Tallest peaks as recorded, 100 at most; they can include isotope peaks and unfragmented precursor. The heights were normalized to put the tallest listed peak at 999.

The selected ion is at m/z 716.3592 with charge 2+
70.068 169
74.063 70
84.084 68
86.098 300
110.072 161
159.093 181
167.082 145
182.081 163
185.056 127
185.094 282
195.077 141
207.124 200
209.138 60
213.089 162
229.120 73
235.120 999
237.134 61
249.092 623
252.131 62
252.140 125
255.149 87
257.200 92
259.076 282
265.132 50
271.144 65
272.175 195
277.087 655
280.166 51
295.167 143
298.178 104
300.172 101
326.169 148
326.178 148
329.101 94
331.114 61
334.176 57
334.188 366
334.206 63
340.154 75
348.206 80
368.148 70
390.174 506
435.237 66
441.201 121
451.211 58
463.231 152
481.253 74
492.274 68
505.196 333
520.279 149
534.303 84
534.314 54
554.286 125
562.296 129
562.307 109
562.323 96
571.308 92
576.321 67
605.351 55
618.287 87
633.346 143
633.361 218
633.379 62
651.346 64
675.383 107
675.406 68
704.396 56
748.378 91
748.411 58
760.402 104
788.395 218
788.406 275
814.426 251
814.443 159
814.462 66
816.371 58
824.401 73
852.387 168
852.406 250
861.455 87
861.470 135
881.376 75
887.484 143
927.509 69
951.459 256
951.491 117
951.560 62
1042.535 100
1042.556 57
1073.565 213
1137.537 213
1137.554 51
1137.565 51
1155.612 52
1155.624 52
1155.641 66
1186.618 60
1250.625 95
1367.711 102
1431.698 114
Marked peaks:
182.081: y1 +Y
295.167: y2 +L
481.253: y3 +W
814.426: y6 +PHV
927.509: y7 +I
1042.535: y8 +D
1155.624: y9 +I
277.087: b2 +M[+15.9949]E
390.174: b3 +I
505.196: b4 +D
618.287: b5 +I
852.387: b7 +PH
951.459: b8 +V
1137.537: b9 +W
1250.625: b10 +L
463.231: y3-H2O
562.307: y4-H2O
213.089: b2-CH4SO
259.076: b2-H2O
326.169: b3-CH4SO
441.201: b4-CH4SO
554.286: b5-CH4SO
788.395: b7-CH4SO
249.092: a2
824.401: a7
1431.698: parent
334.188: internal PHV
348.206: internal IPH
86.098: Imm-L/I
110.072: Imm-H
159.093: Imm-W
Candidate sequences:
* M[+15.9949]EIDIPHVWLY [confident, 99%]
PTMs: oxidation on M1
Formula: C68H98N14O18S
Precursor mass error: +9.4 ppm
Matched intensity: 45%
Bonds covered: 8 of 10
Precursor neutral mass: 1430.704 Da
Residues the ladder does not order: M1-E2, P6-H7

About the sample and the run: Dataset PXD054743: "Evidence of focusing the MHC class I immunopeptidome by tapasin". Source organism: Homo sapiens. Sample details: strain: LCL 721.220; material: B-lymphoblast cell line; genotype: HLA-B*44:02 with tapasin; extract: MHC class I immunoaffinity purified peptides, acid eluted; fraction: 7. The peptides were not produced by a protease digestion step. Run on TripleTOF 5600.